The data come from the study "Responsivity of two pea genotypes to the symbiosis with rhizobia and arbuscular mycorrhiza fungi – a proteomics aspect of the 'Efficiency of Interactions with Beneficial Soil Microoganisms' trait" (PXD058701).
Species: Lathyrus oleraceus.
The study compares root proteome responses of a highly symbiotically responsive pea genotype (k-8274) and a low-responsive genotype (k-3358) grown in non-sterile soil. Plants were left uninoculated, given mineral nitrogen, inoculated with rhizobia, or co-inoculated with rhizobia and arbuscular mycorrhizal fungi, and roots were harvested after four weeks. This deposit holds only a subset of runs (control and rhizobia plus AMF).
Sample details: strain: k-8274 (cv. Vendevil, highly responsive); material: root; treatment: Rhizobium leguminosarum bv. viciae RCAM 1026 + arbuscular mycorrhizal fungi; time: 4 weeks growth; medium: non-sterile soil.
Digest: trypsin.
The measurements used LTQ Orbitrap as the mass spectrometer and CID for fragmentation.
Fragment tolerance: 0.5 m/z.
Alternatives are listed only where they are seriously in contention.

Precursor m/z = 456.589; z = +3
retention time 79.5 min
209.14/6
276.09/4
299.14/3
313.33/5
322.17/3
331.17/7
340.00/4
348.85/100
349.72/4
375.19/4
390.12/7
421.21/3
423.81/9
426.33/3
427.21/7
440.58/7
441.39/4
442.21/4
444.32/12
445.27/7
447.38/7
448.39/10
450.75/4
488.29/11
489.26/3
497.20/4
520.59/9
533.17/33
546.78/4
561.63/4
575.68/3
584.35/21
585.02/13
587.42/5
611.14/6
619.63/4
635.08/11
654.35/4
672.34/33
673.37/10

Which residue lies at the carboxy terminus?
Residue: glutamate (E).

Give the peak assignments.
276.09: y2+, 348.85: y6++, 375.19: y3+, 423.81: y11+++, 427.21: b4-NH3+, 444.32: b4+, 488.29: y4+, 489.26: y4+ M+1, 520.59: y9++, 546.78: b10++, 584.35: y10++, 635.08: y11++, 672.34: b6+, 673.37: b6+ M+1

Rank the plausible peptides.
VTKDIDAHLVKE [99%]

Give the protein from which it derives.
Bet v I/Major latex protein domain-containing protein (KIW84_061208, A0A9D4W3K4, Pisum sativum), residues 154 to 165; the same sequence is also encoded elsewhere (other genes: 2).